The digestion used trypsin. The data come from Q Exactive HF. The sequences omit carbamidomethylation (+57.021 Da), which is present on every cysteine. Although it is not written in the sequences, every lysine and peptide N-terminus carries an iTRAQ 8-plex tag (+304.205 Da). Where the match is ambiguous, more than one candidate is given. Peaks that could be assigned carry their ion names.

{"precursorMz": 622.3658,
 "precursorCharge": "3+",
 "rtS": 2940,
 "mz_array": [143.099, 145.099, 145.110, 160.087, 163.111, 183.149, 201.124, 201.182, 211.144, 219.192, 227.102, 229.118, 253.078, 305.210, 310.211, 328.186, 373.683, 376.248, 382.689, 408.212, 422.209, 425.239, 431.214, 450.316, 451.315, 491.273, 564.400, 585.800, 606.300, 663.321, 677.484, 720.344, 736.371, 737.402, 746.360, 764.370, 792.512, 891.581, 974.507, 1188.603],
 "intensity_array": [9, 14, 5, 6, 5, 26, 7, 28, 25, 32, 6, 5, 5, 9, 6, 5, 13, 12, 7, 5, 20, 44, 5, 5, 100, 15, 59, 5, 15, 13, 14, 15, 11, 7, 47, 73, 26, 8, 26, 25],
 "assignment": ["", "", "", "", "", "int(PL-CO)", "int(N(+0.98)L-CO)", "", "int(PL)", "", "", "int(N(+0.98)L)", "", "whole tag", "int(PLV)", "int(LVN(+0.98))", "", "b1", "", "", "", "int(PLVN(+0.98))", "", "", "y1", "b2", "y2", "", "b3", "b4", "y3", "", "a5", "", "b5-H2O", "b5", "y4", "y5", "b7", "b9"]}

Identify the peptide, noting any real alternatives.
ADDGTPLVN(+0.98)LIK
Est. probability: 99%

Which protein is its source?
Fructose-bisphosphate aldolase (C7M84_007123, A0A3R7PR20), residues 207 to 218; number of other genes with the same peptide: 1.

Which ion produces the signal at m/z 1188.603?
It is b9 at m/z 1188.603: the first 9 residues (ADDGTPLVN), charge 1+.